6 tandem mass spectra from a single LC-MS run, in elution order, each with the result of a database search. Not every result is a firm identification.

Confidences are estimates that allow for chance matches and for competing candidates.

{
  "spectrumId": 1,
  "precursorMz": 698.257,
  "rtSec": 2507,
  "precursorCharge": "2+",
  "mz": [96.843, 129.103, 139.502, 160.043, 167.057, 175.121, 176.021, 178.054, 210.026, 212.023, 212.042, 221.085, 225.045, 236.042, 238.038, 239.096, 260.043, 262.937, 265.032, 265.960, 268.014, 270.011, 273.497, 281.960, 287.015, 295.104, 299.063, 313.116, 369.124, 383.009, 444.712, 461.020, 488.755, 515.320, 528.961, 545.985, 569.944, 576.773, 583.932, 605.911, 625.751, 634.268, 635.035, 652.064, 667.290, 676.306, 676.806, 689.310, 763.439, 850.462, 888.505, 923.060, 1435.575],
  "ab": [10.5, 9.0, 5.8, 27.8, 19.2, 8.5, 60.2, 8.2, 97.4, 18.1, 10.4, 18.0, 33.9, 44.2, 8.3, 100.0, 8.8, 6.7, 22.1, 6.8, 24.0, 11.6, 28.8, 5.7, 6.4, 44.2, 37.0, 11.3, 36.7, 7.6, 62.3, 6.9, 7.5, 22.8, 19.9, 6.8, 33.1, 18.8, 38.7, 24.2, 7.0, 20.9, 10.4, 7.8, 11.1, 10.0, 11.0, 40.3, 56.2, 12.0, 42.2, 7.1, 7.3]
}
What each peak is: no assignments
First choice: not identified

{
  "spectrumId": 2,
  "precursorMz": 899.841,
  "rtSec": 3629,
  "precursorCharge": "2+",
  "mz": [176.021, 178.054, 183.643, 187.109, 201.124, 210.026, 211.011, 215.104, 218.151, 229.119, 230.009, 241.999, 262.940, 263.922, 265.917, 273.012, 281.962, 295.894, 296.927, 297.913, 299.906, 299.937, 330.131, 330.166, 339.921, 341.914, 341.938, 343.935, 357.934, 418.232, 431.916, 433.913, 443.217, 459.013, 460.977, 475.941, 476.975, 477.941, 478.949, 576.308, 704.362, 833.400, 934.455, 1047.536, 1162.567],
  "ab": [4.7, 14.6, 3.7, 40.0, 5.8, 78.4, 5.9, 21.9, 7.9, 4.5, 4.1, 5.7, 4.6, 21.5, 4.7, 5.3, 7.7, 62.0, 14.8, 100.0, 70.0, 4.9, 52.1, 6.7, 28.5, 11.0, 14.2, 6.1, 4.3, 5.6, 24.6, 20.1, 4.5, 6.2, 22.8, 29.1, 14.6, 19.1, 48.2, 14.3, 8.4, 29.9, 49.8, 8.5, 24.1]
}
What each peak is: no assignments
First choice: unassigned

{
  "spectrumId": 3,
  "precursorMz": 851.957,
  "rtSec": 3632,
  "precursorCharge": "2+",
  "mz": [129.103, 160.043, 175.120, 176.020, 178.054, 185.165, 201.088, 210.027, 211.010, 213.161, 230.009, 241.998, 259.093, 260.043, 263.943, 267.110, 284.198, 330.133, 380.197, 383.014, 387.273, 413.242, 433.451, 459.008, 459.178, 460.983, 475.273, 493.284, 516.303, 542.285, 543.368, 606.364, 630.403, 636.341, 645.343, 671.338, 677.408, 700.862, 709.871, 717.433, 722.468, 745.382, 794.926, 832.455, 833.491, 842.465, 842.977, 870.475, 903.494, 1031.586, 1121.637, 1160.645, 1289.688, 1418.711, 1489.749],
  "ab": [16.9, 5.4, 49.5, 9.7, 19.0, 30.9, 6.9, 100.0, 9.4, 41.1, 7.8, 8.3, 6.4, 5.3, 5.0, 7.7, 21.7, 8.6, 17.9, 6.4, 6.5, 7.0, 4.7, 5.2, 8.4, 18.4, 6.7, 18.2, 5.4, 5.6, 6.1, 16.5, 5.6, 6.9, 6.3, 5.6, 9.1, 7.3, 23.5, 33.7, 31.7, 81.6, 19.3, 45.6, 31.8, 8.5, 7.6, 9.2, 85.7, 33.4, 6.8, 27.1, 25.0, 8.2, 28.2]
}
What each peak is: no assignments
First choice: no reliable match
Some peaks fit a peptide that may have been co-isolated: IVAEEEKADSSGVIVR (2+), giving 175.120 y1, 213.161 b2, 284.198 b3, 387.273 y3, 413.242 b4, 542.285 b5, 832.455 y8, 903.494 y9, 1031.586 y10, 1418.711 y13, 1489.749 y14

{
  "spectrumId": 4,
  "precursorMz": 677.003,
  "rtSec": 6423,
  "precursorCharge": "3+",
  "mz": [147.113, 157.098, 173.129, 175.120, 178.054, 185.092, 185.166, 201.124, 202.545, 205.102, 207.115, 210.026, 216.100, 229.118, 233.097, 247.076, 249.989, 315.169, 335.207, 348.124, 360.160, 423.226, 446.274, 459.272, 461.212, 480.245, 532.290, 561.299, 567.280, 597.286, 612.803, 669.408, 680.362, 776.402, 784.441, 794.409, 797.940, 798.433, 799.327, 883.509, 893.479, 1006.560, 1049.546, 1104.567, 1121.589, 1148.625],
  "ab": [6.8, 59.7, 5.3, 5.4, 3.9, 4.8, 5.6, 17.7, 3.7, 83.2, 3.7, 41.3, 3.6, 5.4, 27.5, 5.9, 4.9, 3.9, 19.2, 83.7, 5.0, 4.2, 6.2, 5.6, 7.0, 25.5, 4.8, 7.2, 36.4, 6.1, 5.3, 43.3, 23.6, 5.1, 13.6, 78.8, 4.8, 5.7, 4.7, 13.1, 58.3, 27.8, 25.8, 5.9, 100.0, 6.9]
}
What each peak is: no assignments
First choice: not identified

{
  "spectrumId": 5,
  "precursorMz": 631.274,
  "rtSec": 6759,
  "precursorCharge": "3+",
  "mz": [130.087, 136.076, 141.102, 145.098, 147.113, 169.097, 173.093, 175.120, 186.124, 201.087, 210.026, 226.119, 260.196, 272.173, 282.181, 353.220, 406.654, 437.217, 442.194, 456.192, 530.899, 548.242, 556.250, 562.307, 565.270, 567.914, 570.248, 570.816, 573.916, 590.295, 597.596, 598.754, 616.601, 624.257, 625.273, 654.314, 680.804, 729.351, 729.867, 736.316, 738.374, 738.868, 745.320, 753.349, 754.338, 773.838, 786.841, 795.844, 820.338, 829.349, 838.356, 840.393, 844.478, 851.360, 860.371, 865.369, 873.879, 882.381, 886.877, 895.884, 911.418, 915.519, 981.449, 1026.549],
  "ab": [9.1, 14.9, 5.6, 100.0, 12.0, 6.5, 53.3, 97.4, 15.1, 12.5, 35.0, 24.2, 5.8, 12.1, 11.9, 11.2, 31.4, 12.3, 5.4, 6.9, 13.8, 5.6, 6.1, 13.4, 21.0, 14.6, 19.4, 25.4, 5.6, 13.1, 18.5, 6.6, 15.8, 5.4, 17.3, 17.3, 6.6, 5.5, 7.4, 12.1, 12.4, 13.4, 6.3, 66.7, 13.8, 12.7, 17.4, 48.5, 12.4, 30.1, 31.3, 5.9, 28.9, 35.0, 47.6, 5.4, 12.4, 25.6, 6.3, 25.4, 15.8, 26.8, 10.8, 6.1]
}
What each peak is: no assignments
First choice: no peptide assigned

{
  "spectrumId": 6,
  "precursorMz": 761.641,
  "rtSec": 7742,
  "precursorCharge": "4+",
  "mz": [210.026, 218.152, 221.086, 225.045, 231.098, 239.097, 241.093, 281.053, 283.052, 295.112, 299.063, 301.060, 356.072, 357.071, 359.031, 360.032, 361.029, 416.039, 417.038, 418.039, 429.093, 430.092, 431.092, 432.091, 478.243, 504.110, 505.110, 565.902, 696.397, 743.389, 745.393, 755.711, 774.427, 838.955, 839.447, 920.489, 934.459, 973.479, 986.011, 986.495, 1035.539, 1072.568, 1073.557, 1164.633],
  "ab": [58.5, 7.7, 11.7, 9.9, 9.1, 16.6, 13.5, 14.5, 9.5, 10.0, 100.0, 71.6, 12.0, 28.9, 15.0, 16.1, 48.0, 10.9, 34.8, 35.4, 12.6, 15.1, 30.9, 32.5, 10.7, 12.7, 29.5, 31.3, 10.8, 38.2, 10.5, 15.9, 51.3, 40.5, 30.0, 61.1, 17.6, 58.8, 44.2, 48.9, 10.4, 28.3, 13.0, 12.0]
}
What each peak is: no assignments
First choice: no reliable match

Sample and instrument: Proteolysis was carried out with trypsin. Which instrument? Q Exactive.